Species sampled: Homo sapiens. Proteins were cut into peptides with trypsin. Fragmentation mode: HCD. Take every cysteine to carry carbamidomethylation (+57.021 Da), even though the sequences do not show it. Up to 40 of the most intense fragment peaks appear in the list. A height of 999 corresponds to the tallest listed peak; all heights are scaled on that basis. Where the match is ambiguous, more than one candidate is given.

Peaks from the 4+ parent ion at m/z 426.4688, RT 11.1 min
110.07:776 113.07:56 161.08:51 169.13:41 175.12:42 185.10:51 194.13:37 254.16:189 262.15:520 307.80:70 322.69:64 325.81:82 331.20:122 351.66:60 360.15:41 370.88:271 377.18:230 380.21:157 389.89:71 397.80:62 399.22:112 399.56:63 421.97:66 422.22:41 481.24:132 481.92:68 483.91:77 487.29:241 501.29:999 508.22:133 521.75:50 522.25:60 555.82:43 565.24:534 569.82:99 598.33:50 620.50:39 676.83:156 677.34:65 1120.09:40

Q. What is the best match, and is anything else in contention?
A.
1) PRPPGRPVSGHGMDSR, 0.99

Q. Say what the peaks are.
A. 501.29 [b10++], 110.07 [H immonium], 565.24 [y5], 262.15 [y2], 377.18 [y3], 254.16 [b2], 380.21 [b11+++], 676.83 [y13++], 508.22 [y4], 481.24 [b14+++], 331.20 [b6++], 399.22 [b12+++], 569.82 [b11++], 421.97 [p-H2O++++], 322.69 [b6-NH3++], 351.66 [y6++], 522.25 [y10++ 13C], 521.75 [y10++], 175.12 [y1], 422.22 [p-H2O++++ 13C], 360.15 [y3-NH3]

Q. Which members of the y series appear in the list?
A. y1, y2, y3, y4, y5, y6, y10 and y13.